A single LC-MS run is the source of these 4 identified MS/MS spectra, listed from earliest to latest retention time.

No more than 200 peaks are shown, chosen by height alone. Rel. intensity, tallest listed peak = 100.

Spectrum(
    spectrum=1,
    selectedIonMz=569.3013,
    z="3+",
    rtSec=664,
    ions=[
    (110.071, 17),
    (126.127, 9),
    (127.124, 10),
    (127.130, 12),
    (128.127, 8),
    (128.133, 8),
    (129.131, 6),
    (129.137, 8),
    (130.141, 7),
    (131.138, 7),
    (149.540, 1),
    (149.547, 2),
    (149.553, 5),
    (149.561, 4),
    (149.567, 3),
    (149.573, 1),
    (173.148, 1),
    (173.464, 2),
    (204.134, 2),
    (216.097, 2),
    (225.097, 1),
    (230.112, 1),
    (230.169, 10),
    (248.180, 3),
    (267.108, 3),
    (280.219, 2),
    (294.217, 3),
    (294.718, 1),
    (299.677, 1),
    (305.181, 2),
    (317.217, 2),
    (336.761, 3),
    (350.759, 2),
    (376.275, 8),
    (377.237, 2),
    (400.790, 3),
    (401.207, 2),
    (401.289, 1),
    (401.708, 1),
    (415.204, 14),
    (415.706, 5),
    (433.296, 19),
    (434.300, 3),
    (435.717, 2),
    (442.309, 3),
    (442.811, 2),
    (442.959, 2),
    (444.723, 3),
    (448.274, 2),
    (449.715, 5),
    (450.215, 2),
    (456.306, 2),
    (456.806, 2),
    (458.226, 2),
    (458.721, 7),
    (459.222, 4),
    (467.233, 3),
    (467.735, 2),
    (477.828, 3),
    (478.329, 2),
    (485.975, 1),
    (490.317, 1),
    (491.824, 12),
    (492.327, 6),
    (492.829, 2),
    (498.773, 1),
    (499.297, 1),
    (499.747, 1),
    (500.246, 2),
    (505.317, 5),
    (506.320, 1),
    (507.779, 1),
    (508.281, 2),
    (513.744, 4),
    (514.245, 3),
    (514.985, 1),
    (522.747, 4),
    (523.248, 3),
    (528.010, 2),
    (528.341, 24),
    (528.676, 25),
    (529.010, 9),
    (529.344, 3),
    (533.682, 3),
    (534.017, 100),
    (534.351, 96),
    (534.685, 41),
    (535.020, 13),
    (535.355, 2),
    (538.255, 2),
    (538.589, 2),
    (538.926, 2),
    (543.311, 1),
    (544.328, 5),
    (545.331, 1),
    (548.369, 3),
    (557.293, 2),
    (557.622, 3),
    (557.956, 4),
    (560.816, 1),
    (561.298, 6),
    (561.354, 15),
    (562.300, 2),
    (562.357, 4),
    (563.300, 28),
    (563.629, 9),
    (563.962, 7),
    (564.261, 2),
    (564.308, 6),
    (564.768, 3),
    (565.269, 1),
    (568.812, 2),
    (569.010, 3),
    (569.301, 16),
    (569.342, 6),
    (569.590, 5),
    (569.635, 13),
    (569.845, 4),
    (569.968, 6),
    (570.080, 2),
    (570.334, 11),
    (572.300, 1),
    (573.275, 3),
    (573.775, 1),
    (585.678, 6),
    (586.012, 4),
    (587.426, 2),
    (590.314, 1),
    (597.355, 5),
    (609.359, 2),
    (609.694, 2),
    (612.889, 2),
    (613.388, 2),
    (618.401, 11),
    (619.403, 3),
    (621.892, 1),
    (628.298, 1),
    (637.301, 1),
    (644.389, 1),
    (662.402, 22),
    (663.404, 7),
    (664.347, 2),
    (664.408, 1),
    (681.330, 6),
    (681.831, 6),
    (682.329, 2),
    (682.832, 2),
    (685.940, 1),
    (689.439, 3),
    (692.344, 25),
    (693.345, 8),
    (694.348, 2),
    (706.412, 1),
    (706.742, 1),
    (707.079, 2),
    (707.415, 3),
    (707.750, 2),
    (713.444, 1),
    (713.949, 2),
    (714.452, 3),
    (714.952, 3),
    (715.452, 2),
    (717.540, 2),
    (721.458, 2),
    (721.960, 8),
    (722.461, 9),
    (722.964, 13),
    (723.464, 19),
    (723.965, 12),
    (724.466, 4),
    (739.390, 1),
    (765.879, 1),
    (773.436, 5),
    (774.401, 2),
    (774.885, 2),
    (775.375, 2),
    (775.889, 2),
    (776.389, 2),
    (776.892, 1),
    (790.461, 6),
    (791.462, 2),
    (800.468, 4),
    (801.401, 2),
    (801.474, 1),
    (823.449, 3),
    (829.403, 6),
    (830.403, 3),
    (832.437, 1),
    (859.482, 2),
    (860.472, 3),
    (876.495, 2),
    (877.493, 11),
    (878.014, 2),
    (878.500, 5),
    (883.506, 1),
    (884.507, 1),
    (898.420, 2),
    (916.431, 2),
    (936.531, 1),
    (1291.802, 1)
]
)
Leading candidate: (tmt)-FAN(deam)EHSQTQGK(tmt) 0.99
Mods: a TMT 6/10/11-plex tag on the N-terminus, deamidation on N3 and a TMT 6/10/11-plex tag on K11
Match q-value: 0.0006
Organism: Chaetomium thermophilum
Neutral mass: 1704.882 Da
Residues whose order the peaks leave open: none
Explained peaks: 110.071 [immonium H], 126.127 [reporter], 127.124 [reporter], 127.130 [reporter], 128.127 [reporter], 128.133 [reporter], 129.131 [reporter], 129.137 [reporter], 130.141 [reporter], 131.138 [reporter], 230.169 [whole tag], 376.275 [y1], 377.237 [b1], 415.204 [b5^2+], 415.706 [b5^2+ 13C], 433.296 [y2], 434.300 [y2 13C], 448.274 [b2], 449.715 [b6-H2O^2+], 450.215 [b6-H2O^2+ 13C], 458.721 [b6^2+], 459.222 [b6^2+ 13C], 498.773 [y7-H2O^2+], 507.779 [y7^2+], 508.281 [y7^2+ 13C], 513.744 [b7-H2O^2+], 514.245 [b7-H2O^2+ 13C], 522.747 [b7^2+], 523.248 [b7^2+ 13C], 544.328 [y3-NH3], 545.331 [y3-NH3 13C], 561.354 [y3], 562.357 [y3 13C], 563.300 [b3], 569.301 [p^3+], 569.635 [p^3+ 13C], 569.968 [p^3+ 13C2], 572.300 [y8^2+], 573.275 [b8^2+], 573.775 [b8^2+ 13C], 628.298 [b9-H2O^2+], 637.301 [b9^2+], 644.389 [y4-H2O], 662.402 [y4], 663.404 [y4 13C], 664.347 [a4], 664.408 [y4 13C2], 692.344 [b4], 693.345 [b4 13C], 694.348 [b4 13C2], 773.436 [y5-NH3], 790.461 [y5], 791.462 [y5 13C], 829.403 [b5], 830.403 [b5 13C], 859.482 [y6-H2O], 860.472 [y6-NH3], 877.493 [y6], 878.500 [y6 13C], 898.420 [b6-H2O], 916.431 [b6]

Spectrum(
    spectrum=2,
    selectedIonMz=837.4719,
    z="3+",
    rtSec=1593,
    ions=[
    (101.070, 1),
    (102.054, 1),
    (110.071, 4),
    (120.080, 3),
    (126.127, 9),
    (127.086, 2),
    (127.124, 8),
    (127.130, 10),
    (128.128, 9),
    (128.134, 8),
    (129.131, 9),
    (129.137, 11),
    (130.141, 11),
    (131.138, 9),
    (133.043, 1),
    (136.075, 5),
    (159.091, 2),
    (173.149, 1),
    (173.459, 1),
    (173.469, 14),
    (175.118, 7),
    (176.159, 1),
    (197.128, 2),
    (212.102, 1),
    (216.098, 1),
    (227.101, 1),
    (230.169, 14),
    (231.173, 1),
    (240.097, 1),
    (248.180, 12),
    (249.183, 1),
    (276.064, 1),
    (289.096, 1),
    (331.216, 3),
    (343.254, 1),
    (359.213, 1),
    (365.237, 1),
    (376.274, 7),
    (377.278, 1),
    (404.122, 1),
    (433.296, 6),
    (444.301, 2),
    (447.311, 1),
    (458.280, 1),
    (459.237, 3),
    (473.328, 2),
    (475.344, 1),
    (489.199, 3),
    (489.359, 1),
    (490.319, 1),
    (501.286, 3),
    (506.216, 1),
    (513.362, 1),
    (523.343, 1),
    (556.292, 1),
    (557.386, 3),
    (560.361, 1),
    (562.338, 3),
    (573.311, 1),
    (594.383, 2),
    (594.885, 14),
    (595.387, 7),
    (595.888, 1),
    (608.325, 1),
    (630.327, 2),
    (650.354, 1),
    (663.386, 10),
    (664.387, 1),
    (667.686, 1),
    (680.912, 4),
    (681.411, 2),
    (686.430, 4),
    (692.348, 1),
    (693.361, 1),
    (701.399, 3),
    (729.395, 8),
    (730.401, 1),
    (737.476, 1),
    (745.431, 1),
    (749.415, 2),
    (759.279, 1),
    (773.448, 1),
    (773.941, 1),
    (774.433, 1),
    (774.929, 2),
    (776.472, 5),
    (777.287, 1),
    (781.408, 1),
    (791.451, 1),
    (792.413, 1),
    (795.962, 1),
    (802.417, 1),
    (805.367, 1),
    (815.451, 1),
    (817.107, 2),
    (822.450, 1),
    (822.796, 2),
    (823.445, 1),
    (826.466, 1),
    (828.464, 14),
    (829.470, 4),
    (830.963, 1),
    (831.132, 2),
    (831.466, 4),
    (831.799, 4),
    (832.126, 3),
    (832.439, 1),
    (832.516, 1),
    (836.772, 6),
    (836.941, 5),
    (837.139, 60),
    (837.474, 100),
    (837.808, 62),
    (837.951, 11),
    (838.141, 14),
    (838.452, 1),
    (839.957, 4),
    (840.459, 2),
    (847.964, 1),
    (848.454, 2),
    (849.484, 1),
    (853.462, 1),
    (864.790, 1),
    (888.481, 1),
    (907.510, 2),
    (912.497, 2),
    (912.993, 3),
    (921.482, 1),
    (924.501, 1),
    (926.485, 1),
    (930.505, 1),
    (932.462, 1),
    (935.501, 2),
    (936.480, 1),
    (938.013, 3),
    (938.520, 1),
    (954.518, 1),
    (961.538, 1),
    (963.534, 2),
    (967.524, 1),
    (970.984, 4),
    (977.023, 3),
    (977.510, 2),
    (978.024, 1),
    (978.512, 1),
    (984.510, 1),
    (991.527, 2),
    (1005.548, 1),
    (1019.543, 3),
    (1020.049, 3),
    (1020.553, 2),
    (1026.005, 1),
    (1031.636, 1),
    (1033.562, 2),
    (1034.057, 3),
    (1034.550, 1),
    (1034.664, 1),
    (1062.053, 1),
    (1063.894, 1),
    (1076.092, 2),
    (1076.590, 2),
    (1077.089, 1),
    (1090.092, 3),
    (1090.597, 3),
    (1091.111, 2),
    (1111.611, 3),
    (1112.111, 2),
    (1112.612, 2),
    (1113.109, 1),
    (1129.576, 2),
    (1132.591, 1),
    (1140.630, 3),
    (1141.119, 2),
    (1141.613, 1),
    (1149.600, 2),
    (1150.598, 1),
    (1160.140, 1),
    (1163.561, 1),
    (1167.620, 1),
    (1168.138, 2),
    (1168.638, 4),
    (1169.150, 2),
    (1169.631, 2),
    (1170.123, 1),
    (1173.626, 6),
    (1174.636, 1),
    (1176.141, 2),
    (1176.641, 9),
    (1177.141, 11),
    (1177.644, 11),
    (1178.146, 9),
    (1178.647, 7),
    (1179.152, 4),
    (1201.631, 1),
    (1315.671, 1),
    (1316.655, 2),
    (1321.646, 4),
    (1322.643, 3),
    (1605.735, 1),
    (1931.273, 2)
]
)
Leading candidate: (tmt)-TLIEYNGEGDK(tmt)PVYLAIR isolated at M+1 0.99
Mods: a TMT 6/10/11-plex tag on the N-terminus and a TMT 6/10/11-plex tag on K11
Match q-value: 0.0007
Organism: Chaetomium thermophilum
Neutral mass: 2509.394 Da (M+1 peak)
Residues whose order the peaks leave open: G9-D10
Explained peaks: 102.054 [immonium E], 126.127 [reporter], 127.124 [reporter], 127.130 [reporter], 128.128 [reporter], 128.134 [reporter], 129.131 [reporter], 129.137 [reporter], 130.141 [reporter], 131.138 [reporter], 136.075 [immonium Y], 175.118 [y1], 230.169 [whole tag], 231.173 [whole tag 13C], 331.216 [b1], 359.213 [y6-NH3^2+], 444.301 [b2], 557.386 [b3], 594.885 [y8^2+], 595.387 [y8^2+ 13C], 595.888 [y8^2+ 13C2], 680.912 [y10^2+], 681.411 [y10^2+ 13C], 686.430 [b4], 745.431 [y11^2+], 773.941 [y12^2+], 822.450 [y13-NH3^2+], 830.963 [y13^2+], 831.132 [p-H2O^3+], 831.466 [p-NH3^3+], 831.799 [p-NH3^3+ 13C], 832.126 [p-NH3^3+ 13C2], 837.139 [p^3+], 837.474 [p^3+ 13C], 837.808 [p^3+ 13C2], 838.141 [p^3+ 13C3], 839.957 [b11^2+], 840.459 [b11^2+ 13C], 849.484 [b5], 888.481 [b12^2+], 912.497 [y14^2+], 912.993 [y14^2+ 13C], 938.013 [b13^2+], 938.520 [b13^2+ 13C], 963.534 [b6], 977.023 [y15^2+], 1019.543 [b14^2+], 1020.049 [b14^2+ 13C], 1020.553 [b14^2+ 13C2], 1033.562 [y16^2+], 1034.057 [y16^2+ 13C], 1034.550 [y16^2+ 13C2], 1076.092 [b15^2+], 1076.590 [b15^2+ 13C], 1077.089 [b15^2+ 13C2], 1090.092 [y17^2+], 1090.597 [y17^2+ 13C], 1111.611 [b16^2+], 1112.111 [b16^2+ 13C], 1112.612 [b16^2+ 13C2], 1113.109 [b16^2+ 13C3], 1149.600 [b8], 1150.598 [b8 13C], 1168.138 [b17^2+], 1168.638 [b17^2+ 13C], 1169.150 [b17^2+ 13C2], 1321.646 [b10], 1322.643 [b10 13C]

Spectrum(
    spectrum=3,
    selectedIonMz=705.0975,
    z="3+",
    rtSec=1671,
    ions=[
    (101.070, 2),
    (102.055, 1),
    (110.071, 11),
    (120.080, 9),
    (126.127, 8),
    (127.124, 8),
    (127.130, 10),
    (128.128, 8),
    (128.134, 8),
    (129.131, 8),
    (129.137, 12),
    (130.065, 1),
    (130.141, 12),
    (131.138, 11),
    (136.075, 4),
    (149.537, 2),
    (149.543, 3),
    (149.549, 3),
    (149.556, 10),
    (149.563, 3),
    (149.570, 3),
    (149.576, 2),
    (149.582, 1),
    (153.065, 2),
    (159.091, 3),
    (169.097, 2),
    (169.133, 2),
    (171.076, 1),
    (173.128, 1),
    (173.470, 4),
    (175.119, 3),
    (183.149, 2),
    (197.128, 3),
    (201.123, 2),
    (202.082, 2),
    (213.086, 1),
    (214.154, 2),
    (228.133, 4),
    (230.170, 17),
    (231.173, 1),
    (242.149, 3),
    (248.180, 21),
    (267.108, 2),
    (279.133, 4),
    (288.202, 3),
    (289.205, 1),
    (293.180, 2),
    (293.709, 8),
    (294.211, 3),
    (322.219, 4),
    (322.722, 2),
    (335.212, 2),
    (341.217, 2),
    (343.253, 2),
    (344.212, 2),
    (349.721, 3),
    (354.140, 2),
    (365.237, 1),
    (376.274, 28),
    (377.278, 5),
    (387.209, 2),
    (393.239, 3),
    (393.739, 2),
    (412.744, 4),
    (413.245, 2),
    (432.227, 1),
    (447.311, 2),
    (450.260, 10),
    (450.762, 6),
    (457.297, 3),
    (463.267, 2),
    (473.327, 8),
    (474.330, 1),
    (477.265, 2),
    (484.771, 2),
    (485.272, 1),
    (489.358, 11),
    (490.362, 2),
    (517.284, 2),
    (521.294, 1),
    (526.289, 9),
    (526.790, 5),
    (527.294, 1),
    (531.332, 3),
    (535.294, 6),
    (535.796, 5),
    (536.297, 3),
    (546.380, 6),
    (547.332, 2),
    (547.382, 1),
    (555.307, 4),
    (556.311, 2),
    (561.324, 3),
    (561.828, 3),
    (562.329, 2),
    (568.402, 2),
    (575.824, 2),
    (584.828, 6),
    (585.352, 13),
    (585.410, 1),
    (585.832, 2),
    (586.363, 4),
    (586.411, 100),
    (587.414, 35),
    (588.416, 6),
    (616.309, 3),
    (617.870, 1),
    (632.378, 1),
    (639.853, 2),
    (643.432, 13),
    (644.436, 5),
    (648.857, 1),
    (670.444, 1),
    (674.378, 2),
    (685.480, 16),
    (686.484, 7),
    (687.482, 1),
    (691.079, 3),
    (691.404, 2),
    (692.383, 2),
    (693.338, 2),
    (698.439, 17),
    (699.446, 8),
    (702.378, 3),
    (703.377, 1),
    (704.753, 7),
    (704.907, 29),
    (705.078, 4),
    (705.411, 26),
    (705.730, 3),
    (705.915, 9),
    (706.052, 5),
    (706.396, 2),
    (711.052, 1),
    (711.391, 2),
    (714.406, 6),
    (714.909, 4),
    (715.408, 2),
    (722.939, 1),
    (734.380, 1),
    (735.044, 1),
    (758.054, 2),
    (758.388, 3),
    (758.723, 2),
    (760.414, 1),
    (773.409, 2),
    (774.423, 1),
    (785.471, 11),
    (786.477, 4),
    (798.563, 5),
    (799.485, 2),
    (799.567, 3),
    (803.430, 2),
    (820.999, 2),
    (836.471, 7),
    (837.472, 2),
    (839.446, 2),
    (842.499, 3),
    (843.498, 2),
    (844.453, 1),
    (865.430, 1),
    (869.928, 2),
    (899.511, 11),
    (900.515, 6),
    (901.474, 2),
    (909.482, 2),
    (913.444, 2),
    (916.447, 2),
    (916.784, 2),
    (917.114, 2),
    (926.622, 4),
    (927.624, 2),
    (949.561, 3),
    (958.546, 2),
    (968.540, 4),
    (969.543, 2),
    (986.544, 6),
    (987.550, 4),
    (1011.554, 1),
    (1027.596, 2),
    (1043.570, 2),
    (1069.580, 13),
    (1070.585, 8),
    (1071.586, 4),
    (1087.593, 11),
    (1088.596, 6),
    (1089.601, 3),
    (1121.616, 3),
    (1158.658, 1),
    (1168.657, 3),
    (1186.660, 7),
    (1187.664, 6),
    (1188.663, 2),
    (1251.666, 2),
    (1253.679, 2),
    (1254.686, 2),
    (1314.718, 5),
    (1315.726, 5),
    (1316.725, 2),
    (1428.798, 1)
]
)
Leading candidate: (tmt)-NLQISGGSTVQLVPLK(tmt) isolated at M+1 0.99
Mods: a TMT 6/10/11-plex tag on the N-terminus and a TMT 6/10/11-plex tag on K16
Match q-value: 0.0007
Organism: Chaetomium thermophilum
Neutral mass: 2112.271 Da (M+1 peak)
Residues whose order the peaks leave open: none
Explained peaks: 101.070 [immonium Q], 126.127 [reporter], 127.124 [reporter], 127.130 [reporter], 128.128 [reporter], 128.134 [reporter], 129.131 [reporter], 129.137 [reporter], 130.141 [reporter], 131.138 [reporter], 169.133 [int VP-CO], 173.128 [int IS-CO], 197.128 [int VP], 201.123 [int IS], 202.082 [int SGG], 214.154 [int LQ-CO], 228.133 [int VQ], 230.170 [whole tag], 231.173 [whole tag 13C], 242.149 [int LQ], 293.709 [y3^2+], 294.211 [y3^2+ 13C], 341.217 [int VQL], 344.212 [b1], 376.274 [y1], 377.278 [y1 13C], 457.297 [b2], 489.358 [y2], 490.362 [y2 13C], 568.402 [y3-H2O], 585.352 [b3], 586.411 [y3], 587.414 [y3 13C], 588.416 [y3 13C2], 670.444 [a4], 685.480 [y4], 686.484 [y4 13C], 687.482 [y4 13C2], 698.439 [b4], 699.446 [b4 13C], 785.471 [b5], 786.477 [b5 13C], 798.563 [y5], 799.567 [y5 13C], 842.499 [b6], 843.498 [b6 13C], 899.511 [b7], 900.515 [b7 13C], 926.622 [y6], 927.624 [y6 13C], 958.546 [a8], 968.540 [b8-H2O], 969.543 [b8-H2O 13C], 986.544 [b8], 987.550 [b8 13C], 1069.580 [b9-H2O], 1070.585 [b9-H2O 13C], 1071.586 [b9-H2O 13C2], 1087.593 [b9], 1088.596 [b9 13C], 1089.601 [b9 13C2], 1158.658 [a10], 1168.657 [b10-H2O], 1186.660 [b10], 1187.664 [b10 13C], 1188.663 [b10 13C2], 1314.718 [b11], 1315.726 [b11 13C], 1316.725 [b11 13C2]

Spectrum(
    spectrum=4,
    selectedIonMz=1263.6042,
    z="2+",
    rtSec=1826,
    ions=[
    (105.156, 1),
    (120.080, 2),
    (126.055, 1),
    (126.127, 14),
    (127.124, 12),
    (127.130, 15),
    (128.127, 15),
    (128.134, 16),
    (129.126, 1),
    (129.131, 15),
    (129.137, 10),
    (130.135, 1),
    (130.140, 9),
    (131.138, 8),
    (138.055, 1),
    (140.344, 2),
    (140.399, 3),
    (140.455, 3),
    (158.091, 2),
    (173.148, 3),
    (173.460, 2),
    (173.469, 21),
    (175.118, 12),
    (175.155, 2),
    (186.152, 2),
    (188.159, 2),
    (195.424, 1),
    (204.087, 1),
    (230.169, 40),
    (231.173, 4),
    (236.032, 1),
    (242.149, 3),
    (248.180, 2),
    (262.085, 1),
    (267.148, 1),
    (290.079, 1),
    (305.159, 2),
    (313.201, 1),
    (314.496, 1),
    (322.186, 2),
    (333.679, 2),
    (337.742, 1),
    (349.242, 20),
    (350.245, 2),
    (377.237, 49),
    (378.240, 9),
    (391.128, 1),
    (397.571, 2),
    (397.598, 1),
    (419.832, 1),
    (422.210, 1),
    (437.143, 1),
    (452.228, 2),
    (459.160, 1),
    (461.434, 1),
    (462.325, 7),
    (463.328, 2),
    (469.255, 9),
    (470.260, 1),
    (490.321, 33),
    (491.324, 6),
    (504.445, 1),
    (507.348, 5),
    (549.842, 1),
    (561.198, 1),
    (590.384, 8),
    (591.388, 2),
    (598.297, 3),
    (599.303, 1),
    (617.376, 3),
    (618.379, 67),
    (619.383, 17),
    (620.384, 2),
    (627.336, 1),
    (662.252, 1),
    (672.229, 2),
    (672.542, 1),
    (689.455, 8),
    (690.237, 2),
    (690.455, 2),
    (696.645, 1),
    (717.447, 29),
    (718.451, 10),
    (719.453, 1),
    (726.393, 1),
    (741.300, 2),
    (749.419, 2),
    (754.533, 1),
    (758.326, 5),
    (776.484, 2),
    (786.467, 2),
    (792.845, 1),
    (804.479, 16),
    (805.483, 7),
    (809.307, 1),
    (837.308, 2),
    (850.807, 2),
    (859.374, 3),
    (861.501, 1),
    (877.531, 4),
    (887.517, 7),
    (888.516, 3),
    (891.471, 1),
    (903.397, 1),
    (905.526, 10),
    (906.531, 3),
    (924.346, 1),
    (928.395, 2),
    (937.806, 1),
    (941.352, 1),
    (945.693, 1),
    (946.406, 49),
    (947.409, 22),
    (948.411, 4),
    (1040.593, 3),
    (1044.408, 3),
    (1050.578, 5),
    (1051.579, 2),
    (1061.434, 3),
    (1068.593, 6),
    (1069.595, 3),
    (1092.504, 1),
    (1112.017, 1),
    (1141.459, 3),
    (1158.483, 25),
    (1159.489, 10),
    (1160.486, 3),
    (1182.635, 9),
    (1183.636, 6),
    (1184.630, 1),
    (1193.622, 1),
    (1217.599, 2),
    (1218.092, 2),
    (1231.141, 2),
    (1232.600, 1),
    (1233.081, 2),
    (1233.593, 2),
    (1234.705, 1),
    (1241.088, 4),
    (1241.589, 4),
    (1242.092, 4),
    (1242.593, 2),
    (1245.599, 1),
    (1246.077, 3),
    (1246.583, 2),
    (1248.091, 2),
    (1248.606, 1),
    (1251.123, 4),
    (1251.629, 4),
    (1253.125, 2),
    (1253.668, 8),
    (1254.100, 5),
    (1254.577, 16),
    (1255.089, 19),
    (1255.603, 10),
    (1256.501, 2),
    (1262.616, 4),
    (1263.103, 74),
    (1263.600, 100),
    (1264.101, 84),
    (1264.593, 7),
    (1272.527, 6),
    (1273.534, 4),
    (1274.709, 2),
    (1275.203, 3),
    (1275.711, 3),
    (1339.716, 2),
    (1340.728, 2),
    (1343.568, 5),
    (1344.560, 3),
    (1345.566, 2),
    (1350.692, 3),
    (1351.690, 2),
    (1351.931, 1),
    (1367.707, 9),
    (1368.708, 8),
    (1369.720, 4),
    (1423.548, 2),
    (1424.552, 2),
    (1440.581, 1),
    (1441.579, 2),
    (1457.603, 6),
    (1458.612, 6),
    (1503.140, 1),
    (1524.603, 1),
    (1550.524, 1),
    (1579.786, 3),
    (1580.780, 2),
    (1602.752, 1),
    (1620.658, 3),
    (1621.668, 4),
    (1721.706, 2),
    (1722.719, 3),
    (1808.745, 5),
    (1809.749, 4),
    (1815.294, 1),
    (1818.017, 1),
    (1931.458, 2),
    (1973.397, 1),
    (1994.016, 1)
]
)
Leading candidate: (tmt)-FIQVSTYNANPDSTC(cam)EFFR isolated at M+1 0.99
Mods: a TMT 6/10/11-plex tag on the N-terminus and carbamidomethylation on C15
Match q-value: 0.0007
Organism: Chaetomium thermophilum
Neutral mass: 2525.194 Da (M+1 peak)
Residues whose order the peaks leave open: none
Explained peaks: 120.080 [immonium F], 126.127 [reporter], 127.124 [reporter], 127.130 [reporter], 128.127 [reporter], 128.134 [reporter], 129.126 [reporter], 129.131 [reporter], 129.137 [reporter], 130.135 [reporter], 130.140 [reporter], 131.138 [reporter], 158.091 [y1-NH3], 175.118 [y1], 230.169 [whole tag], 231.173 [whole tag 13C], 242.149 [int IQ], 262.085 [int TC(cam)], 290.079 [int C(cam)E], 305.159 [y2-NH3], 322.186 [y2], 349.242 [a1], 350.245 [a1 13C], 377.237 [b1], 378.240 [b1 13C], 391.128 [int TC(cam)E], 452.228 [y3-NH3], 462.325 [a2], 463.328 [a2 13C], 469.255 [y3], 470.260 [y3 13C], 490.321 [b2], 491.324 [b2 13C], 561.198 [int PDSTC(cam)], 590.384 [a3], 591.388 [a3 13C], 598.297 [y4], 599.303 [y4 13C], 618.379 [b3], 619.383 [b3 13C], 620.384 [b3 13C2], 689.455 [a4], 690.237 [int PDSTC(cam)E], 690.455 [a4 13C], 717.447 [b4], 718.451 [b4 13C], 719.453 [b4 13C2], 741.300 [y5-NH3], 758.326 [y5], 776.484 [a5], 786.467 [b5-H2O], 804.479 [b5], 805.483 [b5 13C], 859.374 [y6], 877.531 [a6], 887.517 [b6-H2O], 888.516 [b6-H2O 13C], 905.526 [b6], 906.531 [b6 13C], 928.395 [y7-H2O], 946.406 [y7], 947.409 [y7 13C], 948.411 [y7 13C2], 1040.593 [a7], 1044.408 [y8-NH3], 1050.578 [b7-H2O], 1051.579 [b7-H2O 13C], 1061.434 [y8], 1068.593 [b7], 1069.595 [b7 13C], 1141.459 [y9-NH3], 1158.483 [y9], 1159.489 [y9 13C], 1160.486 [y9 13C2], 1182.635 [b8], 1183.636 [b8 13C], 1184.630 [b8 13C2], 1253.668 [b9], 1254.100 [p-H2O^2+], 1254.577 [p-NH3^2+], 1255.089 [p-NH3^2+ 13C], 1263.103 [p^2+], 1263.600 [p^2+ 13C], 1264.101 [p^2+ 13C2], 1264.593 [p^2+ 13C3], 1272.527 [y10], 1273.534 [y10 13C], 1339.716 [a10], 1340.728 [a10 13C], 1343.568 [y11], 1344.560 [y11 13C], 1345.566 [y11 13C2], 1350.692 [b10-NH3], 1351.690 [b10-NH3 13C], 1367.707 [b10], 1368.708 [b10 13C], 1369.720 [b10 13C2], 1440.581 [y12-NH3], 1441.579 [y12-NH3 13C], 1457.603 [y12], 1458.612 [y12 13C], 1579.786 [b12], 1580.780 [b12 13C], 1620.658 [y13], 1621.668 [y13 13C], 1721.706 [y14], 1722.719 [y14 13C], 1808.745 [y15], 1809.749 [y15 13C]

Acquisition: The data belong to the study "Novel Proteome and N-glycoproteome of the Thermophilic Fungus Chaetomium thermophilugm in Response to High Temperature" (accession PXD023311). Organism of origin: Thermochaetoides thermophila. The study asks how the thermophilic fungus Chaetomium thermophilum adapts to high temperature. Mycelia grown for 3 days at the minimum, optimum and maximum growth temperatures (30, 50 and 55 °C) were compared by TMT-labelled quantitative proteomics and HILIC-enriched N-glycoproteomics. Recorded for this sample: strain: CGMCC 3.17990; material: mycelium; medium: CCM medium; time: 3 days growth; temperature: 30, 50 and 55 °C mixed in one TMT set; fraction: 10. Cleavage enzyme: trypsin. Spectra were recorded on Q Exactive Plus using HCD fragmentation.